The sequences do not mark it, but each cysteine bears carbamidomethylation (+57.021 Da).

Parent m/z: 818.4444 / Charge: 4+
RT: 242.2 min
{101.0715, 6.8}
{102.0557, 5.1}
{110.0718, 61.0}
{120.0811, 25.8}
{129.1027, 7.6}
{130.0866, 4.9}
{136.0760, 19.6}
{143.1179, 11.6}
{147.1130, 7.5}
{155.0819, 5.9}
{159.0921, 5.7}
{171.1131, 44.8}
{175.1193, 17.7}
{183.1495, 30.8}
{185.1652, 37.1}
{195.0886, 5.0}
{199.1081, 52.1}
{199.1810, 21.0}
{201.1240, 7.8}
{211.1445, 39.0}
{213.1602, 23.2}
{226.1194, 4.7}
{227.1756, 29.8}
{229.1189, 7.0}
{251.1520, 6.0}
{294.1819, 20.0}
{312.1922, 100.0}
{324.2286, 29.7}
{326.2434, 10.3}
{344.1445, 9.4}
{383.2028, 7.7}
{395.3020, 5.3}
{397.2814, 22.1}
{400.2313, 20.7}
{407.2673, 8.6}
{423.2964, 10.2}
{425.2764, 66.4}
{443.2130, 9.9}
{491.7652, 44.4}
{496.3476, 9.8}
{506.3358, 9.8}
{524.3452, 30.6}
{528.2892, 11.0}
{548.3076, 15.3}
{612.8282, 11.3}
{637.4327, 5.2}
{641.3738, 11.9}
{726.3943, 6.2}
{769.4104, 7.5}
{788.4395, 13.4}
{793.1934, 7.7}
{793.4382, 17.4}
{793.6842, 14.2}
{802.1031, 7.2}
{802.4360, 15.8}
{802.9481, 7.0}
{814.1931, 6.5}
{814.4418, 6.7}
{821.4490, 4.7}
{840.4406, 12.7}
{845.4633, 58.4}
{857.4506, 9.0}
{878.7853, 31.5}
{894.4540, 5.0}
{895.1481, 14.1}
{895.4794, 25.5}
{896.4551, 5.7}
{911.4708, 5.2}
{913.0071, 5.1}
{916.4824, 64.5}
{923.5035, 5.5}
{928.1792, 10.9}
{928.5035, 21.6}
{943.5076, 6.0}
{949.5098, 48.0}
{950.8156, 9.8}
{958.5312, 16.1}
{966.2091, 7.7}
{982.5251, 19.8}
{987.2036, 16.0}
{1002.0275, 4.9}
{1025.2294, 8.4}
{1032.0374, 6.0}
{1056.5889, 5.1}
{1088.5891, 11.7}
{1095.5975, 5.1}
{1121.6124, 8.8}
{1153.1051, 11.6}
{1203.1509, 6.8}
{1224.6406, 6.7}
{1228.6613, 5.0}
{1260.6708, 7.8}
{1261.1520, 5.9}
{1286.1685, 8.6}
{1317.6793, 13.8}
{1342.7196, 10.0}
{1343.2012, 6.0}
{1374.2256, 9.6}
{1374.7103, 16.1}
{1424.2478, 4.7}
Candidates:
- TPLLVLDDVELM[Oxidation]PRPLLDELHGFLQPQR (prob. 99%)
Modified residues: oxidation on M12 | Precursor error: +0.1 ppm | Bond coverage: 19 of 27 | Protein match: Torsin-4A (TOR4A, Q9NXH8) | Location: 260-287 | Organism: Homo sapiens
Peak identities: 101.0715 (Imm-Q) | 102.0557 (Imm-E) | 110.0718 (Imm-H) | 120.0811 (Imm-F) | 171.1131 (a2) | 175.1193 (y1) | 183.1495 (internal PL-CO) | 185.1652 (internal LV-CO) | 195.0886 (internal HG) | 199.1081 (b2) | 199.1810 (internal LL-CO) | 201.1240 (internal LD-CO) | 211.1445 (internal PL) | 213.1602 (internal LV) | 226.1194 (internal QP) | 227.1756 (internal LL) | 229.1189 (internal LD) | 251.1520 (internal LH) | 294.1819 (b3-H2O) | 312.1922 (b3) | 324.2286 (internal PLL) | 326.2434 (internal LLV) | 344.1445 (internal LDD) | 383.2028 (y3-NH3) | 397.2814 (a4) | 400.2313 (y3) | 407.2673 (b4-H2O) | 423.2964 (internal PLLV) | 425.2764 (b4) | 443.2130 (internal VLDD) | 491.7652 (y8++) | 496.3476 (a5) | 506.3358 (b5-H2O) | 524.3452 (b5) | 528.2892 (y4) | 548.3076 (y9++) | 612.8282 (y10++) | 637.4327 (b6) | 641.3738 (y5) | 788.4395 (y6) | 802.1031 (y20+++) | 802.4360 (y20+++ isotope) | 814.1931 (prec-NH3++++) | 814.4418 (prec-NH3++++ isotope) | 840.4406 (y21+++) | 845.4633 (y7) | 878.7853 (y22+++) | 916.4824 (y23+++) | 949.5098 (y24+++) | 958.5312 (y16++) | 982.5251 (y8) | 987.2036 (y25+++) | 1088.5891 (b19++) | 1095.5975 (b10) | 1153.1051 (y19++) | 1224.6406 (y10) | 1317.6793 (y22++) | 1374.2256 (y23++)

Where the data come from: The origin of the sample is Homo sapiens. Acquired with HCD fragmentation.